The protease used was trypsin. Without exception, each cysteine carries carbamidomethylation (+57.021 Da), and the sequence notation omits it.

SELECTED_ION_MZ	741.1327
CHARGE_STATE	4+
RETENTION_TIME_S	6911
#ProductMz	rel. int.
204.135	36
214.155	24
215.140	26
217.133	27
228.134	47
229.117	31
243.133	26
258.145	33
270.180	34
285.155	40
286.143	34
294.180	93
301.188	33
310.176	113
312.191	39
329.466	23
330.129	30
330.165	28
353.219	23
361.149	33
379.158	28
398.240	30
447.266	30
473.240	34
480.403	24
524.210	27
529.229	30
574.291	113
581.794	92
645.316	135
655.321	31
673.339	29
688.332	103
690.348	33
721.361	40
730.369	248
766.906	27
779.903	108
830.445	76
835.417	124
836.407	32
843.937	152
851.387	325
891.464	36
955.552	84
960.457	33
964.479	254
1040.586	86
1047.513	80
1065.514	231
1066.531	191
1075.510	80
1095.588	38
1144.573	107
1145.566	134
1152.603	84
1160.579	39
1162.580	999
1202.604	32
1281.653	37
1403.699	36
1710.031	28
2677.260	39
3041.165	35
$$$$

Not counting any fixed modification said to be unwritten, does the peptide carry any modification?
The answer is no.

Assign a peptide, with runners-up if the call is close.
DLKSHNQHSIEIGVQIPTIYNTYYK, probability 0.99

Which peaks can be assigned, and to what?
215.14 = int TI, 228.13 = int VQ, 229.12 = b_2, 243.13 = int IE, 270.18 = int IGV, 285.16 = int GVQ, 294.18 = int IPT-18, 310.18 = y_2, 312.19 = int IPT, 330.17 = int SIE, 361.15 = int YNT-18, 379.16 = int YNT, 398.24 = int IGVQ, 473.24 = y_3, 574.29 = y_4, 581.79 = y_9^2+, 645.32 = b_11^2+, 688.33 = y_5, 690.35 = int PTIYNT, 721.36 = b_13-18^2+, 730.37 = b_13^2+, 779.90 = b_14^2+, 835.42 = b_15-17^2+, 843.94 = b_15^2+, 851.39 = y_6, 891.46 = b_16-18^2+, 960.46 = b_8, 964.48 = y_7, 1047.51 = b_9, 1065.51 = y_8, 1144.57 = y_9-18, 1145.57 = y_9-17, 1160.58 = b_10, 1162.58 = y_9

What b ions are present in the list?
b2, b8, b9, b10, b11, b13, b14 and b15.

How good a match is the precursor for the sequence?
The calculated m/z equals 741.1331; accordingly, the error equals -0.5 ppm.